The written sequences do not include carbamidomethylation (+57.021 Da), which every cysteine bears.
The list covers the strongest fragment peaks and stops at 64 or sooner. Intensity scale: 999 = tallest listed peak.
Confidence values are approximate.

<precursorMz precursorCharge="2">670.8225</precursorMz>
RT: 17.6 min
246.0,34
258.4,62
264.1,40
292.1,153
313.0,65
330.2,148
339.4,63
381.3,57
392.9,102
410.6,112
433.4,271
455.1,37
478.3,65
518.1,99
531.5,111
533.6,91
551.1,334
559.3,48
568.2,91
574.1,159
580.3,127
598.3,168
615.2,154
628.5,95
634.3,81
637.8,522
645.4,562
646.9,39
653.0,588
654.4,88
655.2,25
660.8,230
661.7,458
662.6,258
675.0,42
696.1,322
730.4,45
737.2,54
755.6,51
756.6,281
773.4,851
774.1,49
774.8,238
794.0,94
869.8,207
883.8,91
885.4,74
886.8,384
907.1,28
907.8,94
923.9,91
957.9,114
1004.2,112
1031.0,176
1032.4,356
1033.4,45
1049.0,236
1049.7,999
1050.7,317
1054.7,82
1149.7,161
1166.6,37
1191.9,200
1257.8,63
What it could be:
* YQYLQNNNQR (secure)
Formula: C57H85N19O19
Explained intensity: 40%
Bond coverage: 6 of 9
Source protein: Ferritin (ftn, A0A136WFG9)
Location: 58-67
Species: Anaerotignum neopropionicum
Neutral mass: 1339.630 Da
Termini: one end was not made by the enzyme
Residues the ladder does not order: Y1-Q2, N7-Q9
Explained peaks:
531.5: y4+
645.4: y5+
773.4: y6+
886.8: y7+
1049.7: y8+
292.1: b2+
455.1: b3+
568.2: b4+
696.1: b5+
1166.6: b9+
1149.7: b9-NH3+
264.1: a2+
661.7: prec-H2O++
1050.7: y8+ isotope

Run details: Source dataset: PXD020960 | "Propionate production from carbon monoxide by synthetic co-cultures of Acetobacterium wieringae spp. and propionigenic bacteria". Species listed for the study: Acetobacterium wieringae and Anaerotignum neopropionicum DSM 3847. Sample conditions: strain: Acetobacterium wieringae strain JM + Anaerotignum neopropionicum DSM 3847; material: cell pellet; treatment: carbon monoxide with 20 mM acetate; medium: basal medium with 1 mM formate, 0.1 g/L yeast extract, 20 mM acetate, CO/N2/CO2 (50:30:20) headspace; time: day 15; extract: SDS lysate, in-gel trypsin digest; fraction: gel slice 4. enzyme=trypsin. The measurements used LTQ Orbitrap as the mass spectrometer and CID for fragmentation. Low-resolution MS/MS; allow 0.5 m/z on fragment masses.